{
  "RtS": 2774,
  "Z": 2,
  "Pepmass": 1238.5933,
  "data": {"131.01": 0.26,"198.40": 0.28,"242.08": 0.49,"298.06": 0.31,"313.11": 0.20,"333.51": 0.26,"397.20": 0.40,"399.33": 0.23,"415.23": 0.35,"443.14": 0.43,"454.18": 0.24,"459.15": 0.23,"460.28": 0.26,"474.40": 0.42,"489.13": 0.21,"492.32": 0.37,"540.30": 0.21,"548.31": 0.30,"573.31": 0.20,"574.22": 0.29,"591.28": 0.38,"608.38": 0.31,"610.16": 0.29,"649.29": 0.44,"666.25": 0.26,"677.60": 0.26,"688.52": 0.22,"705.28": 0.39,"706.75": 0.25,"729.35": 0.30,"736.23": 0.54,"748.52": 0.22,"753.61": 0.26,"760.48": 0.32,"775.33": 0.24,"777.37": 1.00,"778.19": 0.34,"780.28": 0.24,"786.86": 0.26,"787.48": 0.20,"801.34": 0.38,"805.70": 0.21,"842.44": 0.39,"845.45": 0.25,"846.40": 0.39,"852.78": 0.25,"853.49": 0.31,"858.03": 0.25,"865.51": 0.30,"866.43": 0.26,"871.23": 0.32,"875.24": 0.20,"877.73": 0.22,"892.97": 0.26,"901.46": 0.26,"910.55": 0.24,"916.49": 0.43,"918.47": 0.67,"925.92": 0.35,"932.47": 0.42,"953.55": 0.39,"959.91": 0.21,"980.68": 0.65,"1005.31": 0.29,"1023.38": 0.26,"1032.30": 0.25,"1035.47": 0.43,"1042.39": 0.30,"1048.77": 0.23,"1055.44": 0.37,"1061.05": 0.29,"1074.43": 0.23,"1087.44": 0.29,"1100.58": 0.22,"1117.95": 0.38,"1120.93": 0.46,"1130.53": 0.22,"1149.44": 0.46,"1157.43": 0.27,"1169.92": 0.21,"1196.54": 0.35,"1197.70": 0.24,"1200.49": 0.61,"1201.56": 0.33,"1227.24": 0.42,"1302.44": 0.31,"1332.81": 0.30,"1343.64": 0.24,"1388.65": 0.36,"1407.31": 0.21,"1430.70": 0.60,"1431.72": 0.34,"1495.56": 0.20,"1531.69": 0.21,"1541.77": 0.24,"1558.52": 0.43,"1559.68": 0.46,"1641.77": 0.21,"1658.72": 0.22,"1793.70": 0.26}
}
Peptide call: LQYSVVEVQSFSEDESTVTSNK, probability 99%
PTMs: none
Chemical formula: C106H166N26O42
Monoisotopic mass: 2475.1653 Da
Precursor mass error: +2.7 ppm
Neutral mass: 2475.172 Da
Annotated peaks: [(918.47, "b8"), (1430.70, "y13"), (736.23, "y7"), (242.08, "b2"), (1559.68, "y14 isotope"), (649.29, "y6"), (1558.52, "y14"), (591.28, "b5"), (801.34, "b7-H2O"), (1117.95, "y20++"), (492.32, "b4"), (1196.54, "y11"), (1431.72, "y13 isotope"), (548.31, "y5"), (865.51, "y8"), (574.22, "b5-NH3"), (901.46, "b8-NH3"), (1197.70, "y11 isotope"), (1343.64, "y12"), (573.31, "b5-H2O")]

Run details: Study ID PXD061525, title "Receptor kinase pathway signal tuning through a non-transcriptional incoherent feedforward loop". The sample is from Arabidopsis thaliana. The sample: treatment: CLE45 peptide; material: roots; dose: 20 nM; time: 3 h treatment; extract: anti-GFP immunoprecipitate, gel lane 15-250 kDa. Proteolysis was carried out with trypsin. Measurements were performed with Orbitrap Fusion as the instrument. Expect fragment mass errors of up to 0.5 m/z.